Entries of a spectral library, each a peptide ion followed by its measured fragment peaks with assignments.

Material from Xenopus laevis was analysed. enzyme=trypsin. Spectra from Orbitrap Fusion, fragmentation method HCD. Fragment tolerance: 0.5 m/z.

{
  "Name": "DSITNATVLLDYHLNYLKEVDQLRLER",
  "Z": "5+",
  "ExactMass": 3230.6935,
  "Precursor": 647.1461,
  "ms2": [[130.07, 125], [136.08, 125, "imm. Y"], [173.19, 275], [175.10, 367, "y1"], [187.14, 164], [199.20, 128], [201.10, 143], [203.04, 198, "b2"], [216.17, 303], [287.12, 144, "y2-NH3 or y4++"], [298.15, 193, "b3-H2O"], [407.56, 166], [408.30, 111], [514.91, 101, "y8++ or b10++"], [579.19, 100, "y9++"], [643.01, 534, "y15+++"], [643.98, 119], [697.19, 546, "y16+++"], [699.92, 120, "y11++"], [735.60, 631, "y17+++ or b19+++"], [736.50, 105], [773.33, 824, "y18+++"], [774.31, 104], [781.56, 182, "y12++"], [811.04, 999, "y19+++"], [838.53, 535, "y13++"], [844.09, 468, "y20+++"], [877.81, 338, "y21+++"], [895.14, 550, "y14++"], [895.95, 227], [901.16, 127], [963.33, 155], [964.03, 292, "y15++"], [1045.28, 336, "y16++"], [1046.18, 110], [1102.85, 525, "y17++ or b19++"], [1103.58, 183], [1158.91, 133, "y18++"], [1159.69, 305], [1215.90, 155, "y19++"]]
}
Assignment confidence: 99%

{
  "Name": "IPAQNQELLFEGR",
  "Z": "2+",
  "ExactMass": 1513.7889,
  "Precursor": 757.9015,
  "ms2": [[129.06, 630], [130.13, 260], [136.08, 286], [169.16, 224], [175.20, 251, "y1"], [183.21, 290, "a2"], [232.21, 200, "y2"], [244.25, 141], [281.00, 260], [299.10, 172], [321.25, 217], [354.87, 170], [359.00, 152], [360.99, 188, "y3"], [414.98, 234], [429.10, 135], [508.21, 222, "y4"], [530.28, 264], [608.88, 175], [621.27, 160, "y5"], [658.57, 270], [690.58, 156], [691.31, 140], [693.51, 164], [701.62, 999, "y12++"], [739.44, 227], [740.41, 256], [749.49, 166], [857.67, 184], [863.39, 283, "y7"], [902.54, 163], [977.50, 183], [979.92, 153], [991.57, 281, "y8"], [1006.70, 137], [1105.45, 364, "y9"], [1106.50, 198, "y9 isotope"], [1234.53, 135], [1304.64, 321, "y11"], [1305.67, 261, "y11 isotope"]]
}
Assignment confidence: 99%

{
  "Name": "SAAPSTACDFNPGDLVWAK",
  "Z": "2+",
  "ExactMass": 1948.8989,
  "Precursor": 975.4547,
  "ms2": [[129.10, 605, "y1-H2O"], [130.12, 254], [136.08, 406], [147.17, 283, "y1"], [159.11, 464], [185.15, 459], [218.14, 202, "y2"], [244.09, 338], [268.06, 273], [285.10, 297], [286.15, 207], [327.16, 216, "b4"], [339.15, 222], [356.23, 213], [357.16, 239], [373.18, 511], [404.20, 633, "y3"], [503.27, 201, "y4"], [616.44, 270, "y5"], [759.62, 200], [852.00, 219, "y16-H2O++"], [861.12, 660, "y16++"], [885.41, 999, "y8"], [886.40, 515, "y8 isotope"], [999.53, 250, "y9"], [1094.61, 253], [1146.59, 416, "y10"], [1147.59, 292, "y10 isotope"], [1181.55, 471], [1182.58, 452], [1261.66, 354, "y11"], [1294.62, 275], [1295.63, 263], [1364.64, 510, "y12"], [1365.61, 406, "y12 isotope"], [1366.65, 206], [1435.67, 339, "y13"], [1436.63, 298, "y13 isotope"], [1437.77, 205], [1536.54, 214, "y14"]]
}
Assignment confidence: 99%